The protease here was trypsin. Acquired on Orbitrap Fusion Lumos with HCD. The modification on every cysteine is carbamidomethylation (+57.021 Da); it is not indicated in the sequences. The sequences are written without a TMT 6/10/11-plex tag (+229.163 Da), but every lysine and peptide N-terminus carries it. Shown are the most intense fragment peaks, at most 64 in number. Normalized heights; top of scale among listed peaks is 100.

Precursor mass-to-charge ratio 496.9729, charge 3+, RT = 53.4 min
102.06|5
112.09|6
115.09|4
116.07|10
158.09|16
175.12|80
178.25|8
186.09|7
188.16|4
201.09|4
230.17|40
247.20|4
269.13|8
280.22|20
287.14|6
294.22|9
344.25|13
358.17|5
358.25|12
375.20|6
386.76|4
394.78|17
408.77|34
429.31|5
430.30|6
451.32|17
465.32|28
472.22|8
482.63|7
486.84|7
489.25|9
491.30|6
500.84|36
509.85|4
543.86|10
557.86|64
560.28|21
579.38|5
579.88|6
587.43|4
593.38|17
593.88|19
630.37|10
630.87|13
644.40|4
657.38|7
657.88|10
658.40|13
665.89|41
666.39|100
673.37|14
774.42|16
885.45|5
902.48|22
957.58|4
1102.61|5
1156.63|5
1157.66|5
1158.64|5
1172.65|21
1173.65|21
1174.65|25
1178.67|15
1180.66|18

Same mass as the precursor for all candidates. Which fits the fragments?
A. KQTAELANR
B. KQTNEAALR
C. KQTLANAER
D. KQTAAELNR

C, i.e. KQTLANAER. b and y ions matched: 9 for A, 9 for B, 15 for C and 9 for D.

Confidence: very high, 99%
Annotation: 175.12: y1 | 375.20: y3 | 489.25: y4 | 560.28: y5 | 673.37: y6 | 774.42: y7 | 902.48: y8 | 587.43: b1 | 294.22: b1^2 | 358.25: b2^2 | 408.77: b3^2 | 465.32: b4^2 | 500.84: b5^2 | 557.86: b6^2 | 593.38: b7^2 | 158.09: y1-NH3 | 287.14: y2-NH3 | 358.17: y3-NH3 | 472.22: y4-NH3 | 885.45: y8-NH3 | 491.30: prec-NH3^3 | 186.09: int AN | 201.09: int AE | 102.06: immonium E | 112.09: immonium R-NH3 | 230.17: cleaved tag | 593.88: b7^2 isotope